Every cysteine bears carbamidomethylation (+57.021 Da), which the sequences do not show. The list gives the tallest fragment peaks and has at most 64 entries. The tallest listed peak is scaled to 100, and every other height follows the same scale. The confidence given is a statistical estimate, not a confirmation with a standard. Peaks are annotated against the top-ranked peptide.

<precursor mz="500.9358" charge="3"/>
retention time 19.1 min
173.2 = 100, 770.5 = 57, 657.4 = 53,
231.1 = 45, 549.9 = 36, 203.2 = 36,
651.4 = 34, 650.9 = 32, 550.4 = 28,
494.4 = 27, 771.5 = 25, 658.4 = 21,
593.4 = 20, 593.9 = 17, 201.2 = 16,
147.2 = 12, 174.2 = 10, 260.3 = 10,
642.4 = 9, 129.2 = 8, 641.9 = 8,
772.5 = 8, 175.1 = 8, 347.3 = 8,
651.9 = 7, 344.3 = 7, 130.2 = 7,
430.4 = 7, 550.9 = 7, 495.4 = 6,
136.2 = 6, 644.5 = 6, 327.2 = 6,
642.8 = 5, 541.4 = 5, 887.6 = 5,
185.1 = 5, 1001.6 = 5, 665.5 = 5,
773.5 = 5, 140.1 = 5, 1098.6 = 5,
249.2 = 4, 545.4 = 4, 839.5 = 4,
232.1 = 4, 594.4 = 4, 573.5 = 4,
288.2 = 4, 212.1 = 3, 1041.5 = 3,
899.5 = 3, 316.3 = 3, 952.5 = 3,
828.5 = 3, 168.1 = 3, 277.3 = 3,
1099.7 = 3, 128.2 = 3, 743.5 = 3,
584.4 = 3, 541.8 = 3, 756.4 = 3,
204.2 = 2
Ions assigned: {"y1-H2O": 129.2, "y1": 147.2, "a2": 173.2, "b2": 201.2, "y2": 260.3, "a3": 288.2, "b3": 316.3, "y4": 430.4, "y5": 545.4, "y10 2+": 549.9, "y11 2+": 593.4, "y6": 644.5, "y12 2+": 650.9, "b8-H2O": 839.5, "y8": 887.6, "y9": 1001.6, "y10": 1098.6, "y10 isotope": 1099.7}
Candidate: SLDSPNDKVDGILK
Match probability: 0.99
Other candidates: none in contention
Mods: none
Chemical formula: C64H109N17O24
Mass error: +1.6 ppm
Share of listed intensity explained: 35%
Protein: Peptidyl-prolyl cis-trans isomerase (Nmar_1730, A9A2U9)
Position in protein: 153-166
Organism: Nitrosopumilus maritimus
Order taken from the database: S1-L2, D7-K8, G11-I12

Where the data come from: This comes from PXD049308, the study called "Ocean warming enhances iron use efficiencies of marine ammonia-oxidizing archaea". The sample was sourced from Nitrosopumilus maritimus SCM1. Recorded for this sample: strain: SCM1; material: whole cells; medium: trace metal clean medium with 1 mM ammonia. Proteolysis was carried out with trypsin. Instrument = Orbitrap Fusion. Fragment m/z values are accurate only to about 0.5.